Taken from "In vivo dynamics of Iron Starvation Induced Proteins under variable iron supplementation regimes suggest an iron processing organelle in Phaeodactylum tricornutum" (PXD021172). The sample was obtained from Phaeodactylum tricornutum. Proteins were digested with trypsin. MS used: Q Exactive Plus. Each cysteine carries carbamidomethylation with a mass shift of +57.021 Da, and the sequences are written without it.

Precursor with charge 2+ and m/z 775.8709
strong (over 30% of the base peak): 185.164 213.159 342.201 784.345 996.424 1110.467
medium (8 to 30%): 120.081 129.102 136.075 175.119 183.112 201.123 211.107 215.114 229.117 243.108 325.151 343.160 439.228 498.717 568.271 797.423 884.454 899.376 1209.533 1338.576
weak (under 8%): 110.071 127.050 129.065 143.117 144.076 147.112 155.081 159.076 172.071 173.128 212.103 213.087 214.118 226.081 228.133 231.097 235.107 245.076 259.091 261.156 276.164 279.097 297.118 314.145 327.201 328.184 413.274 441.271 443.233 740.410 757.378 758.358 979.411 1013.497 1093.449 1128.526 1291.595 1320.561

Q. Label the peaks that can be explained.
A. y1 at 175.119, y2 at 276.164, y3 at 439.228, y4 at 568.271, y6 at 784.345, y7 at 899.376, y8 at 996.424, y8²⁺ at 498.717, y9 at 1110.467, y10 at 1209.533, y11 at 1338.576, b2 at 213.159, b3 at 342.201, b4 at 441.271, y9-NH3 at 1093.449, y11-H2O at 1320.561, a2 at 185.164, a4 at 413.274, VE-CO internal at 201.123, VE-H2O internal at 211.107, NP internal at 212.103, PD internal at 213.087, VN internal at 214.118, VE internal at 229.117, EE-CO internal at 231.097, EE internal at 259.091, EVN-H2O internal at 325.151, VEV internal at 328.184, EVN internal at 343.160, Imm-Y at 136.075

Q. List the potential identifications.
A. LVEVNPDSEEYTR
Confidence: high, 99%

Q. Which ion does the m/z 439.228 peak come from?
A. Peak m/z 439.228 -> y3: the last 3 residues (YTR), charge 1+.